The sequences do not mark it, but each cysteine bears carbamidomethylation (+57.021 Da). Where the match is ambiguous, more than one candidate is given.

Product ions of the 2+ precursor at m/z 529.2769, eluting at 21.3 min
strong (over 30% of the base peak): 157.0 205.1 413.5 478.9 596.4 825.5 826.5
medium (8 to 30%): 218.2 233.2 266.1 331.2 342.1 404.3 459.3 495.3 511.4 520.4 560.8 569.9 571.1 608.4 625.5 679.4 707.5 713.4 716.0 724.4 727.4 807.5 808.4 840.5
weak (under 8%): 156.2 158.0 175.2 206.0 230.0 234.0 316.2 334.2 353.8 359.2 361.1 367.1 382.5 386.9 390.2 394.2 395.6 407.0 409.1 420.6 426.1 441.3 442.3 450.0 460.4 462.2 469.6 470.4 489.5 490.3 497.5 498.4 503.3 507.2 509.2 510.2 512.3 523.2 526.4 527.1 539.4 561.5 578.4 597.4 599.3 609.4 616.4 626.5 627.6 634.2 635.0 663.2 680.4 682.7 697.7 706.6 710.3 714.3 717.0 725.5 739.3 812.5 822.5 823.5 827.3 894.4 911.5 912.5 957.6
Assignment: TMTQHQLAK [near certain, 99%]
Intensity explained: 53%
Backbone bonds with an ion: 8 of 8
Precursor neutral mass: 1056.539 Da
Stretches of unproven order: none
Fragment matches: 218.2 is y2, 331.2 is y3, 459.3 is y4, 596.4 is y5, 724.4 is y6, 825.5 is y7, 413.5 is y7(2+), 478.9 is y8(2+), 233.2 is b2, 334.2 is b3, 462.2 is b4, 599.3 is b5, 727.4 is b6, 840.5 is b7, 911.5 is b8, 707.5 is y6-NH3, 807.5 is y7-H2O, 404.3 is y7-H2O(2+), 316.2 is b3-H2O, 710.3 is b6-NH3, 822.5 is b7-H2O, 823.5 is b7-NH3, 205.1 is a2, 520.4 is parent-H2O(2+), 597.4 is y5 iso1, 725.5 is y6 iso1, 826.5 is y7 iso1, 912.5 is b8 iso1

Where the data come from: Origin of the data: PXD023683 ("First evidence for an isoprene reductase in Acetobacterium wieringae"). Conditions of this sample: organism: enrichment culture (Acetobacterium wieringae and Comamonas sp.); material: cells; medium: H2/bicarbonate minimal medium; treatment: isoprene; time: 10 days. The sample was digested using trypsin. Setup: Orbitrap Fusion Lumos, HCD. The fragment scans are low resolution (about ±0.5 m/z).